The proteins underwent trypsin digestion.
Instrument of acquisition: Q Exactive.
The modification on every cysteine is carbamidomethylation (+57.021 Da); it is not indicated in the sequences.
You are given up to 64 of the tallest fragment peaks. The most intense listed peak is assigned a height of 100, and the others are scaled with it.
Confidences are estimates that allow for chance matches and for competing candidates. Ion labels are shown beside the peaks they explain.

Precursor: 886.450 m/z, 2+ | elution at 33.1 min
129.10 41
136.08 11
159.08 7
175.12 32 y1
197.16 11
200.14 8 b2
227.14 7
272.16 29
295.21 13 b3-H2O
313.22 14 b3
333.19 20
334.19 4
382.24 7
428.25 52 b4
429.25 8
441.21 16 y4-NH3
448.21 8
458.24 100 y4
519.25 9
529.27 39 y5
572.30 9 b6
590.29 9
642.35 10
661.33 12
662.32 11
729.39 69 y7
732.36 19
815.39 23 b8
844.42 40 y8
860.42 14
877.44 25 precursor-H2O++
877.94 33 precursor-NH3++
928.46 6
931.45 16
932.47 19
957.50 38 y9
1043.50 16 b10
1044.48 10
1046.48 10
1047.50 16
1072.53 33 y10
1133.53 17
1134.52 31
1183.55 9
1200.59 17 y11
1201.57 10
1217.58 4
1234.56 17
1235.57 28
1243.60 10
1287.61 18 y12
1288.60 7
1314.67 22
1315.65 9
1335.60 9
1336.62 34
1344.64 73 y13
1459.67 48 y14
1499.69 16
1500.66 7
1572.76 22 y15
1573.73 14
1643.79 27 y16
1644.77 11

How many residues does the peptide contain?
The peptide is 17 residues long.

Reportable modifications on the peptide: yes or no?
Modifications to report: none.

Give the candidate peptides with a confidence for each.
KALDGSQDIDSLAPGER (confidence 90%)
Likely co-fragmented peptide: SAIYTTSDAQAAAADASR (2+), giving b2 159.08, b3 272.16, y3 333.19, y5 519.25, y6 590.29, y7 661.33, y8 732.36, y9 860.42, y10 931.45, y11 1046.48, y12 1133.53, y13 1234.56